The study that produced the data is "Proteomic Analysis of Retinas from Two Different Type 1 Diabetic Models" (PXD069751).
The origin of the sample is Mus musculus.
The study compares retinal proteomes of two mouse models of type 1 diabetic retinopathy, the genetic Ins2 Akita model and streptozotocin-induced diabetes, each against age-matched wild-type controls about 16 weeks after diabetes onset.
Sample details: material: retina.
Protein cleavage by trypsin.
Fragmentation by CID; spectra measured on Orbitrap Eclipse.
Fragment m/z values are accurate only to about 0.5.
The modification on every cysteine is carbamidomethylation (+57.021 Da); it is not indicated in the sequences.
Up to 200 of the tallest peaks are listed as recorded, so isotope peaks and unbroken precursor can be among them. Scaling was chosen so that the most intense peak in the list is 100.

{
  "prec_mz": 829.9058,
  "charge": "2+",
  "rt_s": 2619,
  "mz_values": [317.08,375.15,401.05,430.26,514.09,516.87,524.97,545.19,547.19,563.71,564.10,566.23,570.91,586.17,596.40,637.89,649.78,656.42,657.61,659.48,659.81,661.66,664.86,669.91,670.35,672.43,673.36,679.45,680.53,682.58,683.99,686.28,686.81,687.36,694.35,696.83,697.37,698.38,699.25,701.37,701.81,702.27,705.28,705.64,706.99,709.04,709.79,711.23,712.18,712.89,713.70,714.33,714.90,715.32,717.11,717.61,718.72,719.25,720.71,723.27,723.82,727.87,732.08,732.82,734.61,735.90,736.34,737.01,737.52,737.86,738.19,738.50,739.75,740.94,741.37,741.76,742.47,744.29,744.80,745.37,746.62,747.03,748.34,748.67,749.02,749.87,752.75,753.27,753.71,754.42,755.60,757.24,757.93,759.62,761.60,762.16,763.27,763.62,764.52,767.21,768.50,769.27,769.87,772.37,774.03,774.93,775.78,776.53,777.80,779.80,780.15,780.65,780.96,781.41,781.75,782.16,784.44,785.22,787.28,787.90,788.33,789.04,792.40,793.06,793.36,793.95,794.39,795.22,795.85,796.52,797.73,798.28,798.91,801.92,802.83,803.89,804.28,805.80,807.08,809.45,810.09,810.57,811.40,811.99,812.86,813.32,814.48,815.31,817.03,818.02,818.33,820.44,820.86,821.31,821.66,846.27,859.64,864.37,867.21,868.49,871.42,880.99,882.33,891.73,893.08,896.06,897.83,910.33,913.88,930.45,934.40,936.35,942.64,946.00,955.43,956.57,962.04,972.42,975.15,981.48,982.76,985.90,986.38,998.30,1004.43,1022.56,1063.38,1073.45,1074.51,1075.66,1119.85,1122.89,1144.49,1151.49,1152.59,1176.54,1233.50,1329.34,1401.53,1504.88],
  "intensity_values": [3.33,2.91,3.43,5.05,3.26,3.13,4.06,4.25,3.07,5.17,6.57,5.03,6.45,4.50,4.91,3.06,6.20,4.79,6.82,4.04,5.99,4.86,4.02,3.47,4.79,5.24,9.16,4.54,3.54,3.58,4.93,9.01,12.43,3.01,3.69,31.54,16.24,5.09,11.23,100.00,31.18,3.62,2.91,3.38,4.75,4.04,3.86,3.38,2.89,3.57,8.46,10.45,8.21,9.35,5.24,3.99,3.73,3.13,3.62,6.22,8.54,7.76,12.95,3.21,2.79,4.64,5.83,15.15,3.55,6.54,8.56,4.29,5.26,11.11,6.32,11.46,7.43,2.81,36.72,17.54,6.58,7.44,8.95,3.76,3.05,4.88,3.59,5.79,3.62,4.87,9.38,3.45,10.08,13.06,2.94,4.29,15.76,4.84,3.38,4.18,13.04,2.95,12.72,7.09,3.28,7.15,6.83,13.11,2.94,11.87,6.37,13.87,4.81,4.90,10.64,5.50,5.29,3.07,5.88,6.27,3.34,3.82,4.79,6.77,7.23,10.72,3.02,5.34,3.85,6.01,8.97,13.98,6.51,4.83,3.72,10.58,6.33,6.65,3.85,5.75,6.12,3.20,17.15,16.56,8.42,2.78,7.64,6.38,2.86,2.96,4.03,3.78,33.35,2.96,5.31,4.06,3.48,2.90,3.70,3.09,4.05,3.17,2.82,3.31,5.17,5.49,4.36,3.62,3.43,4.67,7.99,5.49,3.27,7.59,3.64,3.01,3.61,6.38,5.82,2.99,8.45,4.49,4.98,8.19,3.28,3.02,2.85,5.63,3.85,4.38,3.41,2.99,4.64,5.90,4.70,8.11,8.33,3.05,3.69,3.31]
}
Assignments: 596.40 (y5), 697.37 (y6), 784.44 (y7), 1233.50 (y11), 701.37 (y13++), 744.80 (y14++), 586.17 (b6), 673.36 (b7), 1063.38 (b11), 1176.54 (b12), 820.86 (p-H2O++), 698.38 (y6 isotope)
Putative peptide: GLSPACSDSSTLTLIH, probability 0.99
Elemental formula: C69H115N19O26S
Matched intensity: 17%
Bond coverage: 9 of 15
From protein: Rootletin (Crocc, Q8CJ40)
Position in protein: 511-526
Taxon: Mus musculus
Cleavage: one end was not made by the enzyme